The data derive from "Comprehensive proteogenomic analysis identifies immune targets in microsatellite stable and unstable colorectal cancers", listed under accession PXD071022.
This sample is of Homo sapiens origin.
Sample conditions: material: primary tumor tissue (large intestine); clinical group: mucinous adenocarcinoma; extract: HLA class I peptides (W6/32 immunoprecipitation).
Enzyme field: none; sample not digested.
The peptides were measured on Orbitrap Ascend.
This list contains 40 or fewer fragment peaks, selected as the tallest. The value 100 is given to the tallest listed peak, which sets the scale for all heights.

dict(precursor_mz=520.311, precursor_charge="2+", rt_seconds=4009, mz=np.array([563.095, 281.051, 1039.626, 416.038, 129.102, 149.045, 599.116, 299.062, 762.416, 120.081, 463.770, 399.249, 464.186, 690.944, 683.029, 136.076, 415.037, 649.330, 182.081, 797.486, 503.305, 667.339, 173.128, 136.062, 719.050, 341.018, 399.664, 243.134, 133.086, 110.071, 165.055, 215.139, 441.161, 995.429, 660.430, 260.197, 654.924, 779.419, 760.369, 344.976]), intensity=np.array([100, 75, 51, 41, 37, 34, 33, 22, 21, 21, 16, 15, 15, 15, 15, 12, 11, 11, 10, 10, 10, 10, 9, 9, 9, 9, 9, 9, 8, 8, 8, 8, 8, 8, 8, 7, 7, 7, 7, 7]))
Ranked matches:
1. LEHSISIKI	moderate, 75%
2. IEHISSLIK	very weak, 25%
The evidence is split between these peptides.
Peaks accounted for (first sequence):
imm H	110.071
a2	215.139
b2	243.134
y2	260.197
y7 2+	399.249
y8 2+	463.770
b6-H2O	649.330
y6	660.430
b6	667.339
b7-H2O	762.416
y7	797.486